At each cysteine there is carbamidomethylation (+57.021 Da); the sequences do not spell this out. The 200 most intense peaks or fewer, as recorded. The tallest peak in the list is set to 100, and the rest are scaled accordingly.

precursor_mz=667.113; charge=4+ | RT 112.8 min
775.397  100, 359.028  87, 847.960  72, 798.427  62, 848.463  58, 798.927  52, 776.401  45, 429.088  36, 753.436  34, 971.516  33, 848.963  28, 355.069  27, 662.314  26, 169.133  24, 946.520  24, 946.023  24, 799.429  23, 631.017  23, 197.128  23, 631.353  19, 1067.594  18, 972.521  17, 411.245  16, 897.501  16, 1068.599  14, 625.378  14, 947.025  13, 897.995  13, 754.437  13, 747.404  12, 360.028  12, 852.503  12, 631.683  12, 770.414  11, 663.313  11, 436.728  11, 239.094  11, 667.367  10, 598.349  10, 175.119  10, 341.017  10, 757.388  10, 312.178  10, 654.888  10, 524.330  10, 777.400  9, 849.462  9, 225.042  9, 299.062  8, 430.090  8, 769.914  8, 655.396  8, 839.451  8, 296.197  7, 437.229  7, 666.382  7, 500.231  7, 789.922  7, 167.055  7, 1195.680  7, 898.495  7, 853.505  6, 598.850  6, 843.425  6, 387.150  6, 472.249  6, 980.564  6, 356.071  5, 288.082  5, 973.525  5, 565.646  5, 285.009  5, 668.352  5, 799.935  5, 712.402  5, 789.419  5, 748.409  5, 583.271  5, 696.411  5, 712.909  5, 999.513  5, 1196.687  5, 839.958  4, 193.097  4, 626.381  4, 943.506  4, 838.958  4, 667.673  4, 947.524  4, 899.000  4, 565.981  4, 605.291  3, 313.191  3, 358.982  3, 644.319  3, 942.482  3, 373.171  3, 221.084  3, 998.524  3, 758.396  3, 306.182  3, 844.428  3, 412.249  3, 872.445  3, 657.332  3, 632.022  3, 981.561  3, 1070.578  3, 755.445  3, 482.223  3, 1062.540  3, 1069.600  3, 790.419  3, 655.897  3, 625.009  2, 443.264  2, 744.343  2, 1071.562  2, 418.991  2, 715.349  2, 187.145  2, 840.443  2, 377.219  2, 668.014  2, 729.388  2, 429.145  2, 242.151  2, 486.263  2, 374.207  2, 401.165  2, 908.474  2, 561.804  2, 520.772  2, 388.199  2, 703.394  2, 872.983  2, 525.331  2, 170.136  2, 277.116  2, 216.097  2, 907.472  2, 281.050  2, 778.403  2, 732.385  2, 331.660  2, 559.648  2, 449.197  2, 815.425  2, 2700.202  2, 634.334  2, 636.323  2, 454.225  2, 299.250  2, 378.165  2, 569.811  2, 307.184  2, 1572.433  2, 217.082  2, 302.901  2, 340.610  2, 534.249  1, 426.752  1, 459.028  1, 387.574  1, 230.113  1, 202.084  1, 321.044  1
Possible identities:
* KFEEAGIPVVGDDIKSQVGATIVHR, 99%
Formula: C118H193N33O37
Theoretical neutral mass: 2664.4235 Da
Source protein: Myo-inositol-1-phosphate synthase GAPDH-like domain-containing protein (aq_1763, O67641)
Location: 178-202
Taxon: Aquifex aeolicus
Residues whose order the peaks leave open: K1-E4
Fragment annotation:
ion	m/z
y1	175.119
y2	312.178
y3	411.245
y4	524.330
y5	625.378
y5^2	313.191
y6	696.411
y7	753.436
y7^2	377.219
y8	852.503
y8^2	426.752
y9	980.564
y10	1067.594
y11	1195.680
y11^2	598.349
y12^2	654.888
y13^2	712.402
y14^2	769.914
y15^2	798.427
y16^2	847.960
y16^3	565.646
y17^2	897.501
y18^2	946.023
y18^3	631.017
b4	534.249
b5	605.291
b6	662.314
b6^2	331.660
b7	775.397
b7^2	388.199
b8	872.445
b8^2	436.728
b9	971.516
b9^2	486.263
b10	1070.578
b17^2	907.472
b21^2	1071.562
y13-H2O^2	703.394
y15-H2O^2	789.419
y15-NH3^2	789.922
y16-H2O^2	838.958
y16-NH3^2	839.451
b7-H2O	757.388
b21-H2O^2	1062.540
a7	747.404
int(PV-CO)	169.133
int(PV)	197.128
int(SQ)	216.097
int(GAT)	230.113
int(AGI)	242.151
int(FE)	277.116
int(GDD)	288.082
int(PVV)	296.197
int(EEAG)	387.150
int(GDDI)	401.165
int(KSQV)	443.264
int(PVVGDD)	583.271
int(PV-CO) 13C	170.136
y3 13C	412.249
b8^2 13C	437.229
y4 13C	525.331
y16^3 13C	565.981
y11^2 13C	598.850
y5 13C	626.381
y18^3 13C	631.353
y18^3 13C2	631.683
y18^3 13C3	632.022
y12^2 13C	655.396
y12^2 13C2	655.897
b6 13C	663.313
y13^2 13C	712.909
a7 13C	748.409
y7 13C	754.437
y7 13C2	755.445
b7-H2O 13C	758.396
y14^2 13C	770.414
b7 13C	776.401
b7 13C2	777.400
b7 13C3	778.403
y15-NH3^2 13C	790.419
y15^2 13C	798.927
y15^2 13C2	799.429
y15^2 13C3	799.935
y16-NH3^2 13C	839.958
y16^2 13C	848.463
y16^2 13C2	848.963
y16^2 13C3	849.462
y8 13C	853.505
y17^2 13C	897.995
y17^2 13C2	898.495
y17^2 13C3	899.000
y18^2 13C	946.520
y18^2 13C2	947.025
y18^2 13C3	947.524
b9 13C	972.521
b9 13C2	973.525
y9 13C	981.561
y10 13C	1068.599
y10 13C2	1069.600
y11 13C	1196.687

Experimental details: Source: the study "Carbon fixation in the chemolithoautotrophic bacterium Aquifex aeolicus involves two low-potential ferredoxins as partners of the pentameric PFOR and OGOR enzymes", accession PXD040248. Organism(s): Aquifex aeolicus. Recorded for this sample: strain: VF5; material: cells; medium: SME mineral medium with H2/CO2 and thiosulfate; time: late exponential phase; extract: soluble fraction. Enzyme: trypsin. The measurements used Q Exactive as the mass spectrometer and HCD for fragmentation.